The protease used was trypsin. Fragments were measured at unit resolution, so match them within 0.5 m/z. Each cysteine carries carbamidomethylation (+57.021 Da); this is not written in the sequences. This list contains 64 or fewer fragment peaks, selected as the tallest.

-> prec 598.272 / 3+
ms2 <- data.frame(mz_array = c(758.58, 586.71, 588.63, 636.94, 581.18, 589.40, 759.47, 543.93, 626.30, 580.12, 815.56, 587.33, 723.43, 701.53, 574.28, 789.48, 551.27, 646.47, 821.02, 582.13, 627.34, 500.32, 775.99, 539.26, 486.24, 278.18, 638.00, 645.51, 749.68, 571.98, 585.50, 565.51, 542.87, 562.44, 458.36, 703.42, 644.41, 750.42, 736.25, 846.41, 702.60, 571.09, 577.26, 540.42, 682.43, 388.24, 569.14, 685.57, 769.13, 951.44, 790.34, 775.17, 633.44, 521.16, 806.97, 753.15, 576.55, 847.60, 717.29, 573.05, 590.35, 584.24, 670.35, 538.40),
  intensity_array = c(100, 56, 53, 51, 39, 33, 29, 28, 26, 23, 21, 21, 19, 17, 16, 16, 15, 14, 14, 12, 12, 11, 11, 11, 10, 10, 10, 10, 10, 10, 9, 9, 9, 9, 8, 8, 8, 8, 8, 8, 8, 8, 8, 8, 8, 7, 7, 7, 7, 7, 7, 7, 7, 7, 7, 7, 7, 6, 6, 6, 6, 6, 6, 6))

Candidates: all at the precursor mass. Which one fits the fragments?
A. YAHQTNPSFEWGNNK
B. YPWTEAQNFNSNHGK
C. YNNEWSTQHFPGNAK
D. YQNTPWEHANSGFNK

C
Per candidate, the matched b and y ions number 4 for A, 1 for B, 12 for C and 2 for D.

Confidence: almost certain, 99%
Matched peaks: {"b2": 278.18, "y5": 486.24, "y9++": 500.32, "b4": 521.16, "y10++": 543.93, "b9-H2O++": 571.98, "b9++": 581.18, "y6": 633.44, "y11++": 636.94, "b10-H2O++": 645.51, "y12++": 701.53, "y13++": 758.58, "y14++": 815.56}